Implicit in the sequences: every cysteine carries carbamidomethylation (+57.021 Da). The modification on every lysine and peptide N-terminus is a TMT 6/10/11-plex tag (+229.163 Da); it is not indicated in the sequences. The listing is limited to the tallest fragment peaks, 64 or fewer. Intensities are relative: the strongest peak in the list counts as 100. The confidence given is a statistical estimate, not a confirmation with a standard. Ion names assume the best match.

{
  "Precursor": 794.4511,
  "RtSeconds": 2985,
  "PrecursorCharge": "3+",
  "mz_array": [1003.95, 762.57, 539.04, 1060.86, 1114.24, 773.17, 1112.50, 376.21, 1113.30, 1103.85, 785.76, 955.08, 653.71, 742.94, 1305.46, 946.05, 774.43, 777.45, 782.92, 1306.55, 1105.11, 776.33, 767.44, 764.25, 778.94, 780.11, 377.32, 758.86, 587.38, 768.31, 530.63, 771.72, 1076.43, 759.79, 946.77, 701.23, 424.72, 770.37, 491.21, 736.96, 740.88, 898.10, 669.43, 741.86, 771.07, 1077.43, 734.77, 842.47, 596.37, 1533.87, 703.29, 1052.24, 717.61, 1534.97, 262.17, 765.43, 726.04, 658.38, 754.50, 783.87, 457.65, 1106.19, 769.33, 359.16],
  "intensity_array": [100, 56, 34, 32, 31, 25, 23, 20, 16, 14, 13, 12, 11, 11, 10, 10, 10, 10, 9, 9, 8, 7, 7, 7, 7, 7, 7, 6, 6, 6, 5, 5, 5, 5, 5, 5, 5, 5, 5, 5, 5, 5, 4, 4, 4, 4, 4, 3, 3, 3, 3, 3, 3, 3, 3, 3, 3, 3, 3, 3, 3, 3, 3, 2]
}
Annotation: 262.17 = y2, 376.21 = y3, 491.21 = y4, 424.72 = y5++, 1076.43 = y7, 539.04 = y7++, 734.77 = y11++, 770.37 = y12++, 898.10 = y15++, 658.38 = b2, 771.72 = b3, 842.47 = b4, 1305.46 = b9, 653.71 = b9++, 1533.87 = b11, 767.44 = b11++, 946.05 = b12++, 1003.95 = b13++, 1060.86 = b14++, 1103.85 = b15++, 359.16 = y3-NH3, 754.50 = b3-NH3, 377.32 = y3 13C, 1077.43 = y7 13C, 1306.55 = b9 13C, 1534.97 = b11 13C
Putative peptide: KALAAGGYDVEKN[+0.9840]NSR
Assignment confidence: 90%
Also possible: KALAAGGYDVEKNN[+0.9840]SR (5%)
Modified residues: deamidation on N13 | Bond coverage: 11 of 15 | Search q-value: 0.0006 | Protein: Histone H1.5 (H1-5, P16401) | Residues: 67-82 | Protein's organism: Homo sapiens | Observed mass: 2380.331 Da | Order not shown by the fragments: G6-D9, V10-E11

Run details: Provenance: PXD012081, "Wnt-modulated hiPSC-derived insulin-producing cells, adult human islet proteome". Species of origin: Homo sapiens. Sample conditions: run type: fraction series; material: hiPSC-derived pancreatic endocrine cells and adult pancreatic islets (mixed in TMT pool); extract: basic pH reversed-phase peptide fraction. The peptides result from digestion with trypsin. Instrument: Orbitrap Fusion, CID. Fragment tolerance: 0.5 m/z.